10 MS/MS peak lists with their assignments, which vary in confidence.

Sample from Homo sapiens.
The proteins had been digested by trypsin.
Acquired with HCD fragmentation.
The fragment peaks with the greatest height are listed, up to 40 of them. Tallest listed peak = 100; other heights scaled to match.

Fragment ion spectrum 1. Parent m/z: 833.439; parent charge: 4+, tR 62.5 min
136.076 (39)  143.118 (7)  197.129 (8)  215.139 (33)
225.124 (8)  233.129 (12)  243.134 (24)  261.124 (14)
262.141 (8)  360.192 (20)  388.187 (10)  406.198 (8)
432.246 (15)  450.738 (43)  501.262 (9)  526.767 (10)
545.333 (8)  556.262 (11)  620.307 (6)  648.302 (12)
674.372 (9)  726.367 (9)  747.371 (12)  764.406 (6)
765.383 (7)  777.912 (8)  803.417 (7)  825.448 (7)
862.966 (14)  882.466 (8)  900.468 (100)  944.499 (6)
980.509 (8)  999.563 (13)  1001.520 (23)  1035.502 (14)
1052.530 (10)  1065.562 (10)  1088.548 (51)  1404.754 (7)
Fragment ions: y2 +DK at 262.141, y4 +GL at 432.246, y5 +L at 545.333, y6 +E at 674.372, y7 +E at 803.417, y8 +P at 900.468, y8²⁺ at 450.738, y9 +T at 1001.520, y9²⁺ at 501.262, y10 +S at 1088.548, b2 +EI at 243.134, b3 +Y at 406.198, b6 +PYV at 765.383, b11 at 1404.754, b16²⁺ at 980.509, b18²⁺ +LG at 1065.562, y8-H2O at 882.466, b2-H2O at 225.124, b3-H2O at 388.187, b5-H2O at 648.302, b6-H2O at 747.371, a2 at 215.139, internal-YP-CO at 233.129, internal-YP at 261.124, internal-PYV at 360.192, internal-PTLN[Deamidated]E at 556.262, Imm-Y at 136.076
Proposed peptide: EIYPYVIQELRPTLN[Deamidated]ELGISTPEELGLDK 0.70 or EIYPYVIQ[Deamidated]ELRPTLNELGISTPEELGLDK 0.25
Same sequence; the site is what is uncertain.
Organism: Homo sapiens

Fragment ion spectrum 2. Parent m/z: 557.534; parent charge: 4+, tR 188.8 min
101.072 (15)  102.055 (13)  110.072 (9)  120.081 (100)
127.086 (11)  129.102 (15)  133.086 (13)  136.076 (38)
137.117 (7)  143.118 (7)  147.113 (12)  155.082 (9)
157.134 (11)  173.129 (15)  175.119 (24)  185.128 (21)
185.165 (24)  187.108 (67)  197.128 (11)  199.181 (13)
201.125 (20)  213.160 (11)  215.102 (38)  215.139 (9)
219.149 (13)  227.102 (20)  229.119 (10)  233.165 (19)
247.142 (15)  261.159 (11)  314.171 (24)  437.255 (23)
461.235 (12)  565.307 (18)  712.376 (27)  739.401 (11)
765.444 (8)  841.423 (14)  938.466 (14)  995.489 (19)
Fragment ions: y1 +R at 175.119, y3 +YV at 437.255, y4 +Q at 565.307, y5 +F at 712.376, y6 +E at 841.423, y7 +P at 938.466, y8 +G at 995.489, b2 +DV at 215.102, b3 +V at 314.171, b4 +F at 461.235, a2 at 187.108, internal-GP-CO at 127.086, internal-GP at 155.082, internal-ID-CO at 201.125, internal-VF-CO at 219.149, internal-PE at 227.102, internal-ID at 229.119, internal-FL-CO at 233.165, internal-VF at 247.142, internal-FL at 261.159, Imm-Q at 101.072, Imm-E at 102.055, Imm-F at 120.081, Imm-Y at 136.076
Proposed peptide: DVVFLIDGSQSAGPEFQYVR 0.99
Organism: Homo sapiens

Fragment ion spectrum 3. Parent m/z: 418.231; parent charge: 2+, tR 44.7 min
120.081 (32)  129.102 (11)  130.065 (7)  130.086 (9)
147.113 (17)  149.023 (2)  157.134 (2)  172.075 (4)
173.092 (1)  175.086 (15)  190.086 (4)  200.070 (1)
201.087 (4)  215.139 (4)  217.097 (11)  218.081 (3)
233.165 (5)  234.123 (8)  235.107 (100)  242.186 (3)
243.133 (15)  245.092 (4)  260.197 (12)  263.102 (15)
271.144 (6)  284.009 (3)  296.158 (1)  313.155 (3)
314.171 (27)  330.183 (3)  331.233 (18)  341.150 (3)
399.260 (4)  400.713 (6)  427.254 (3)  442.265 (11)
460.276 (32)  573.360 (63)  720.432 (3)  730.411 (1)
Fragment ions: y1 +K at 147.113, y2 +L at 260.197, y3 +A at 331.233, y4 +E at 460.276, y5 +L at 573.360, y6 +F at 720.432, b2 +N[Deamidated]F at 263.102, y1-H2O at 129.102, y1-NH3 at 130.086, y2-H2O at 242.186, y4-H2O at 442.265, b2-H2O at 245.092, a2 at 235.107, internal-EA-CO at 173.092, internal-EA at 201.087, internal-LE-CO at 215.139, internal-LE at 243.133, internal-LEA-H2O at 296.158, internal-LEA at 314.171, internal-LEAL at 427.254, Imm-F at 120.081
Proposed peptide: N[Deamidated]FLEALK 0.99
Organism: Homo sapiens

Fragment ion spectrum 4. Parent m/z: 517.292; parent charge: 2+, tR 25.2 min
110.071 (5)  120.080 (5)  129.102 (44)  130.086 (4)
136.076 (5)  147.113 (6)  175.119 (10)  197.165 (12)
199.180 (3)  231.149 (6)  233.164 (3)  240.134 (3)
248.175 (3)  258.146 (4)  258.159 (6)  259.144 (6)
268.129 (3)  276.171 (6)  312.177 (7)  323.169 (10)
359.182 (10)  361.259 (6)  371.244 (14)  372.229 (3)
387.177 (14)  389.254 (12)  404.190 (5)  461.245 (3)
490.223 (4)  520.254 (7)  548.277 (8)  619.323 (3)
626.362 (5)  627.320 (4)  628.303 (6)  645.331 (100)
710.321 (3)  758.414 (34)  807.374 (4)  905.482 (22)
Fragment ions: y1 +R at 175.119, y4 +TAN at 461.245, y5 +S at 548.277, y6 +P at 645.331, y6²⁺ at 323.169, y7 +L at 758.414, y8 +F at 905.482, b2 +KF at 276.171, b3 +L at 389.254, y6-H2O at 627.320, y6-NH3 at 628.303, b2-H2O at 258.159, b2-NH3 at 259.144, b3-H2O at 371.244, b3-NH3 at 372.229, a2 at 248.175, a3 at 361.259, Imm-F at 120.080
Proposed peptide: KFLPSTANR 0.99
Organism: Homo sapiens

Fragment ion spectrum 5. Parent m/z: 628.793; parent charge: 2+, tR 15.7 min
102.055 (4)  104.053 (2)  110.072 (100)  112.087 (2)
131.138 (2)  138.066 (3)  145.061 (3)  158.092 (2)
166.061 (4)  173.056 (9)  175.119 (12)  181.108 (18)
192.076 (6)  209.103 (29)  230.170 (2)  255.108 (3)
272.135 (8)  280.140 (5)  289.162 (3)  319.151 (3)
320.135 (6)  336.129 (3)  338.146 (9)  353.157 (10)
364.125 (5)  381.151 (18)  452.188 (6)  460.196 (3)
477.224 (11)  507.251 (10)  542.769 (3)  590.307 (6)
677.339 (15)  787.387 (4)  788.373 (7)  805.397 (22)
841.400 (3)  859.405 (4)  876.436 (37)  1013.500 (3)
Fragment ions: y1 +R at 175.119, y2 +N at 289.162, y4 +GM at 477.224, y5 +I at 590.307, y6 +S at 677.339, y7 +Q at 805.397, y8 +A at 876.436, y9 +H at 1013.500, y9²⁺ at 507.251, y10²⁺ +A at 542.769, b1 +[Carbamyl]-E at 173.056, b3 +AH at 381.151, b4 +A at 452.188, y1-NH3 at 158.092, y2-NH3 at 272.135, y4-NH3 at 460.196, y7-H2O at 787.387, y7-NH3 at 788.373, y8-NH3 at 859.405, a1 at 145.061, a3 at 353.157, internal-AH-CO at 181.108, internal-AH at 209.103, internal-AHA at 280.140, Imm-E at 102.055, Imm-M at 104.053, Imm-H at 110.072, Imm-R-NH3 at 112.087
Proposed peptide: [Carbamyl]-EAHAQSIGMNR 0.99
Organism: Homo sapiens

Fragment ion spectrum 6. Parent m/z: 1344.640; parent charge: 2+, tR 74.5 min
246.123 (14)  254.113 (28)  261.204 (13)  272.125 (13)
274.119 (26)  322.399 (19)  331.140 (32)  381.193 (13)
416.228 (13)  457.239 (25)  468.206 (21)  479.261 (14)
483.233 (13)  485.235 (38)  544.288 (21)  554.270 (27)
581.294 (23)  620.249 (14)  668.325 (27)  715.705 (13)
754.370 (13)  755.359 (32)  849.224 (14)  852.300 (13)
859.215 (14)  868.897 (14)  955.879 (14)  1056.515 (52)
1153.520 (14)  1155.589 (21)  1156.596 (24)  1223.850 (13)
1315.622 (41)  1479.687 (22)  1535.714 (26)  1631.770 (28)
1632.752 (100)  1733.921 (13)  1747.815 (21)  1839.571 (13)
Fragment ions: y5 at 581.294, y6 +S at 668.325, y7 +S at 755.359, y11 at 1155.589, y12 +C[Carbamidomethyl] at 1315.622, y14 +GY at 1535.714, b2 +SW at 274.119, b3 +G at 331.140, b11 at 1056.515, b16 at 1632.752, b5-H2O at 483.233, b6-H2O at 554.270, a2 at 246.123, internal-PSS-H2O at 254.113, internal-PSS at 272.125, internal-PSSVN at 485.235, y11 M+1 at 1156.596
Proposed peptide: SWGIGAPSSVNPGYC[Carbamidomethyl]VSLTSSTGFQ[Deamidated]K 0.90
Organism: Homo sapiens

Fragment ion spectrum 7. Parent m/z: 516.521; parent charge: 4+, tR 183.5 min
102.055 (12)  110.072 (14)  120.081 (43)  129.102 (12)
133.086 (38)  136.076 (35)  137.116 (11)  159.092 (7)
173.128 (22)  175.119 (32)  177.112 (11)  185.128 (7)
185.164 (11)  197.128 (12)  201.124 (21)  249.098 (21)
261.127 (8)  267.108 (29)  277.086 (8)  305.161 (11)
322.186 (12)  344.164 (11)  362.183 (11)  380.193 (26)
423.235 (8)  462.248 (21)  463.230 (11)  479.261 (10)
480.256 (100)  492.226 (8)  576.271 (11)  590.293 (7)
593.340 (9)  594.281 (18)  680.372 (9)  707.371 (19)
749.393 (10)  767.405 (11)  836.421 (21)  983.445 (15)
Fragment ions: y1 +R at 175.119, y2 +F at 322.186, y3 +T at 423.235, y4 +G at 480.256, y5 +I at 593.340, y6 +S at 680.372, y7 +S at 767.405, b2 +EH at 267.108, b3 +I at 380.193, b4 +V at 479.261, b6 +DL at 707.371, b7 +E at 836.421, b8 +M[Oxidation] at 983.445, b8²⁺ at 492.226, y2-NH3 at 305.161, y4-H2O at 462.248, y4-NH3 at 463.230, y7-H2O at 749.393, b2-H2O at 249.098, b3-H2O at 362.183, b5-H2O at 576.271, b10-H2O²⁺ at 590.293, a1 at 102.055, internal-TV-CO at 173.128, internal-TV at 201.124, internal-M[Oxidation]L at 261.127, internal-EM[Oxidation] at 277.086, Imm-H at 110.072, Imm-F at 120.081
Proposed peptide: EHIVDLEM[Oxidation]LTVSSIGTFR 0.99
Organism: Homo sapiens

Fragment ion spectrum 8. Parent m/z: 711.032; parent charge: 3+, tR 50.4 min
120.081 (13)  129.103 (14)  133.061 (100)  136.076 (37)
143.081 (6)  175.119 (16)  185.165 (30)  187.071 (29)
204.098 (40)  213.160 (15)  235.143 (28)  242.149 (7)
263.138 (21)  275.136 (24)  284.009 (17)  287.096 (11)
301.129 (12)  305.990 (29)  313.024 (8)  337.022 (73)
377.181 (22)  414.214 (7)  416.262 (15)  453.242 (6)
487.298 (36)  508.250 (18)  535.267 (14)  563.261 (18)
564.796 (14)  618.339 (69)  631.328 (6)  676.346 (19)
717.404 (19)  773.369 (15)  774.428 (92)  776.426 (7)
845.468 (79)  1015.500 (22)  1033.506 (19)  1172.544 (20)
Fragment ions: y1 +R at 175.119, y3 +LQ at 416.262, y4 +A at 487.298, y5 +M at 618.339, y6 +V at 717.404, y7 +G at 774.428, y8 +A at 845.468, b2 +VI at 213.160, b7 at 773.369, b11 at 1172.544, a2 at 185.165, internal-LAG at 242.149, internal-GND at 287.096
Proposed peptide: VIESTQDLGNDLAGVMALQR picked at isotope +1 0.90
Organism: Homo sapiens

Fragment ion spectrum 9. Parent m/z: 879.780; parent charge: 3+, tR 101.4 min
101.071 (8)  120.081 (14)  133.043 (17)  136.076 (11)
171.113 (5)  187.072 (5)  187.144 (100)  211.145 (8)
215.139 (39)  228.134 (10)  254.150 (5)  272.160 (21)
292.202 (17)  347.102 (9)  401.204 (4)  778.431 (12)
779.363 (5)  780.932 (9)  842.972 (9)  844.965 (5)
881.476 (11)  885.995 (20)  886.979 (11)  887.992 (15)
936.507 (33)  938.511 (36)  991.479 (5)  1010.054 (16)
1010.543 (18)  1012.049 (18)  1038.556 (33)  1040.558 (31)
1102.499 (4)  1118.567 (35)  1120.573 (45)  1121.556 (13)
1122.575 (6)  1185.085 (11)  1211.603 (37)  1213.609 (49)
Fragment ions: y15²⁺ at 778.431, y17²⁺ +SQ at 885.995, y18²⁺ +T at 936.507, y19²⁺ +F at 1010.054, y20²⁺ +G at 1038.556, y21²⁺ +C[Carbamidomethyl] at 1118.567, y23²⁺ +GE at 1211.603, b2 +TL at 215.139, b3 +G at 272.160, b4 +E at 401.204, b22²⁺ at 1122.575, b3-H2O at 254.150, a2 at 187.144, internal-LG at 171.113, internal-GE at 187.072, internal-GEC[Carbamidomethyl] at 347.102, Imm-Q at 101.071, Imm-F at 120.081, Imm-C(cam) at 133.043
Proposed peptide: TLGEC[Carbamidomethyl]GFTSQTARPQAPATVGLAFR picked at isotope +1 0.90
Organism: Homo sapiens

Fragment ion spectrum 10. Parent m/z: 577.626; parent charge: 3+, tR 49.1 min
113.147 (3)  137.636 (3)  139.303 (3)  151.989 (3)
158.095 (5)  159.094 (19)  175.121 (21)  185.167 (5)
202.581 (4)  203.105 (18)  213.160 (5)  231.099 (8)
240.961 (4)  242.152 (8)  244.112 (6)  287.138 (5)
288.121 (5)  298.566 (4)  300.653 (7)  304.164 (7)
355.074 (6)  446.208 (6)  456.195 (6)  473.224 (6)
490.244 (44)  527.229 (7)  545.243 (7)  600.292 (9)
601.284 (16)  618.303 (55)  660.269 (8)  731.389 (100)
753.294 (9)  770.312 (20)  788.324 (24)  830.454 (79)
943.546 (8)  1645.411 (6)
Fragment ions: y1 +R at 175.121, y2 +E at 304.164, y3 +W at 490.244, y4 +Q at 618.303, y5 +L at 731.389, y6 +V at 830.454, y7 +I at 943.546, b2 +TE at 231.099, b3 +G at 288.121, b5 +WA at 545.243, b6 +D at 660.269, b7 +Q at 788.324, y1-NH3 at 158.095, y2-NH3 at 287.138, y3-NH3 at 473.224, y4-H2O at 600.292, y4-NH3 at 601.284, y4-H2O²⁺ at 300.653, b4-H2O at 456.195, b5-H2O at 527.229, b7-H2O at 770.312, a2 at 203.105, internal-IV-CO at 185.167, internal-IV at 213.160, internal-QI at 242.152, internal-GW at 244.112, Imm-W at 159.094
Proposed peptide: TEGWADQIVLQWER 0.99
Organism: Homo sapiens